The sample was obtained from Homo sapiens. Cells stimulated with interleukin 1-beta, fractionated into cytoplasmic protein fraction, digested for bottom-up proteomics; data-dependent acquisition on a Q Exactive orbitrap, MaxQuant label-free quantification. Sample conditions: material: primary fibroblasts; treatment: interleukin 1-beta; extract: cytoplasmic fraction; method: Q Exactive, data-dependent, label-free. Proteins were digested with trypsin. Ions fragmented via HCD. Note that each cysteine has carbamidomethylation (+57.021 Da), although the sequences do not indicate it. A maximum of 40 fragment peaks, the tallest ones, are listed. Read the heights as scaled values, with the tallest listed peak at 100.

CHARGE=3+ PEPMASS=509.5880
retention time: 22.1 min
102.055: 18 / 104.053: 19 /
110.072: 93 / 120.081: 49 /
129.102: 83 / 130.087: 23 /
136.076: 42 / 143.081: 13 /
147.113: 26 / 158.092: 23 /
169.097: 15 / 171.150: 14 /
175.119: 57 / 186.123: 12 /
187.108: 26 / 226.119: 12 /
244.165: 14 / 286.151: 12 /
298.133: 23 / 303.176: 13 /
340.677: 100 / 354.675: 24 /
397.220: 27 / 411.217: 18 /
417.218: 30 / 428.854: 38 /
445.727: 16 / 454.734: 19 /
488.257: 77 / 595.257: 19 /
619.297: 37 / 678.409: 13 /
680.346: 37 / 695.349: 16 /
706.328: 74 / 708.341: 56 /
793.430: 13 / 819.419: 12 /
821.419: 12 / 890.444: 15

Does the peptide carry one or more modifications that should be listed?
None.

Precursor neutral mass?
Multiplying (m/z − 1.00728) by 3 gives a neutral mass of 1525.742 Da.

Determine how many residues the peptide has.
14 residues long.

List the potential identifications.
HDREGLLSMANAGR, probability 99%

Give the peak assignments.
175.119 (y1); 303.176 (y3); 417.218 (y4); 488.257 (y5); 619.297 (y6); 706.328 (y7); 819.419 (y8); 695.349 (y13^2+); 595.257 (b5); 298.133 (b5^2+); 708.341 (b6); 354.675 (b6^2+); 821.419 (b7); 411.217 (b7^2+); 454.734 (b8^2+); 158.092 (y1-NH3); 286.151 (y3-NH3); 890.444 (b8-H2O); 445.727 (b8-H2O^2+); 680.346 (a6); 793.430 (a7); 102.055 (Imm-E); 104.053 (Imm-M); 110.072 (Imm-H)

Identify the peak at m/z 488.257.
m/z 488.257 is y5: the last 5 residues (ANAGR), charge 1+.